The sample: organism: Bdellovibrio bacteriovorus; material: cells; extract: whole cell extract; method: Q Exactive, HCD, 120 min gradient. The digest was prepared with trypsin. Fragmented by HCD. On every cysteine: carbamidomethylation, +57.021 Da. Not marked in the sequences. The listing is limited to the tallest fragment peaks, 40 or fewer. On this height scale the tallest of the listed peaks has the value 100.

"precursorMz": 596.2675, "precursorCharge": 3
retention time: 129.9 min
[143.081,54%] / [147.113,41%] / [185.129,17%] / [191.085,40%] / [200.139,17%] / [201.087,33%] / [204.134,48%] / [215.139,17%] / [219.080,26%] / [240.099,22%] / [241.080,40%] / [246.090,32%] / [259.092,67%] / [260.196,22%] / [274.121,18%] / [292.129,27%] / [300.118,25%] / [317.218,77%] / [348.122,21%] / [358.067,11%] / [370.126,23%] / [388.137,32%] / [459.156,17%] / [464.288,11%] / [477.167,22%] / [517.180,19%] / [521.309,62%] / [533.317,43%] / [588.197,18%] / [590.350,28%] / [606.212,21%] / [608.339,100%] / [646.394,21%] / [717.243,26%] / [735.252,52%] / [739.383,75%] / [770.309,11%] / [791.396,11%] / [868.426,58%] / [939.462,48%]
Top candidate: SMEEEEIAEMSGFLGK (prob. 0.99)
Elemental formula: C75H119N17O29S2 | Error: +0.3 ppm | Bonds covered: 14 of 15 | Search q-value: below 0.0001 | Taxon: Bdellovibrio bacteriovorus | Neutral mass: 1785.781 Da | Order not fixed by the main ion series: S1-M2
What each peak is: 147.113 (y1), 185.129 (int. IA), 191.085 (a2), 201.087 (int. AE), 204.134 (y2), 219.080 (b2), 241.080 (int. EE-18), 259.092 (int. EE), 274.121 (int. SGF-18), 292.129 (int. SGF), 317.218 (y3), 348.122 (b3), 370.126 (int. EEE-18), 388.137 (int. EEE), 459.156 (b4-18), 464.288 (y4), 477.167 (b4), 517.180 (int. EEEE), 521.309 (y5), 588.197 (b5-18), 606.212 (b5), 608.339 (y6), 717.243 (b6-18), 735.252 (b6), 739.383 (y7), 868.426 (y8), 939.462 (y9)